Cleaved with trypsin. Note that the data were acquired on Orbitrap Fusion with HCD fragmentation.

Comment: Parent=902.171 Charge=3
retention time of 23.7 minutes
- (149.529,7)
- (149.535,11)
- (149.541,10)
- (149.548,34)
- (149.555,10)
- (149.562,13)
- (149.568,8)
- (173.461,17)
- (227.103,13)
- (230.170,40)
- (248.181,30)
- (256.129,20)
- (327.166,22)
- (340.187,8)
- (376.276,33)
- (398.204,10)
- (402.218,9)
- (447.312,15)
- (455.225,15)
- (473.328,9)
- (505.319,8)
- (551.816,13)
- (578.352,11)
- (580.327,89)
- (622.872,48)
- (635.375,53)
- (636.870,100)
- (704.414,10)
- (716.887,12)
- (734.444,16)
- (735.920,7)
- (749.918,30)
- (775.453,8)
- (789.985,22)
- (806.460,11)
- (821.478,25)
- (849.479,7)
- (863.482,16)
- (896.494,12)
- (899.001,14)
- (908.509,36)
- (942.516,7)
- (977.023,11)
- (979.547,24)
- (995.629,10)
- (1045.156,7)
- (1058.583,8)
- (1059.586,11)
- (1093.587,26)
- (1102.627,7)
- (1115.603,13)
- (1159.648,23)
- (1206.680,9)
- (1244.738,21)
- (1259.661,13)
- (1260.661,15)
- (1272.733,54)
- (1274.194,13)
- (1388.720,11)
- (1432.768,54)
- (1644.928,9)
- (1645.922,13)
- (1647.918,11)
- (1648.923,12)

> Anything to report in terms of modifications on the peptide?
Reportable modification: yes; a TMT 6/10/11-plex tag on the N-terminus, a TMT 6/10/11-plex tag on K3 and a TMT 6/10/11-plex tag on K20.

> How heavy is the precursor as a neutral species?
2703.491 Da, which is the difference m/z − 1.00728 multiplied by 3.

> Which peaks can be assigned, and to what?
y1 +K[+229.1629] (376.28), y2 +A (447.31), y3 +M (578.35), y4 +G (635.38), y5 +V (734.44), y6 +S (821.48), y7 +S (908.51), y8 +A (979.55), y9 +N (1093.59), y10 +L (1206.68), y12 +PE (1432.77), y12++ (716.89), b2 +[+229.1629]-GD (402.22), b6 (1102.63), b6++ (551.82), b7 +G (1159.65), b7++ (580.33), b8 +I (1272.73), b8++ (636.87), b10++ +PE (749.92), b11++ +L (806.46), b12++ +N (863.48), b13++ +A (899.00), b14++ +S (942.52), b15-H2O++ (977.02), a8 (1244.74), prec-NH3+++ (896.49), int(PE) (227.10), int(IPE) (340.19), tag ion (230.17)

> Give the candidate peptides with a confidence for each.
[+229.1629]-GDK[+229.1629]TNQGIPELNASSVGMAK[+229.1629], very high, 99%